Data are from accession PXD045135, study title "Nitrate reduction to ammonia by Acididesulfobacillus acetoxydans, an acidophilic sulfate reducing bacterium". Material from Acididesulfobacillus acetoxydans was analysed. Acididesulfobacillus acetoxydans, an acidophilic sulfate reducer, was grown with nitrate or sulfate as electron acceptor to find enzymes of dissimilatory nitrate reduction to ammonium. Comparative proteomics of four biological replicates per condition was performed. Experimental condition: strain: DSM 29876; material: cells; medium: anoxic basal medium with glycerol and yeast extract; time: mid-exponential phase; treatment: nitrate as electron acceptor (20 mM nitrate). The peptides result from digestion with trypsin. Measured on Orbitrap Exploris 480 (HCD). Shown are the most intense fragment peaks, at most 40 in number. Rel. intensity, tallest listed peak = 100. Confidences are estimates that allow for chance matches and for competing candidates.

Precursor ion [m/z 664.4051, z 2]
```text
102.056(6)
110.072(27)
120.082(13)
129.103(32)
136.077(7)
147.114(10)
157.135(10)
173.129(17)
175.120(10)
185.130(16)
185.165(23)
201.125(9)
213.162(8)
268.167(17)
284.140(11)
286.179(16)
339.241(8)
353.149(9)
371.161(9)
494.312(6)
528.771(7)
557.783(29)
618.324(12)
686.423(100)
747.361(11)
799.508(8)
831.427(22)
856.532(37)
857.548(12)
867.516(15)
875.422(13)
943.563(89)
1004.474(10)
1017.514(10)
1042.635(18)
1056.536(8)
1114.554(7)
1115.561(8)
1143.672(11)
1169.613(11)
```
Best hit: LATVSGIPLTTVR, secure, 99%
Modifications: none | Mass error: +6.4 ppm | Backbone bonds with an ion: 7 of 12 | Measured neutral mass: 1326.796 Da | Order taken from the database: L1-A2, P8-V12
Peak identities: 157.135: a2, 173.129: int. TV-CO, 175.120: y1, 185.130: b2, 201.125: int. TV, 268.167: b3-H2O, 286.179: b3, 686.423: y6, 799.508: y7, 856.532: y8, 943.563: y9, 1042.635: y10, 1143.672: y11
Probably co-isolated: VKDAHMFVGALPGESIEQEENISR, 4+, precursor 664.83. Ions: 618.324: y5, 875.422: y7, 1004.474: y8, 1056.536: b10, 1169.613: b11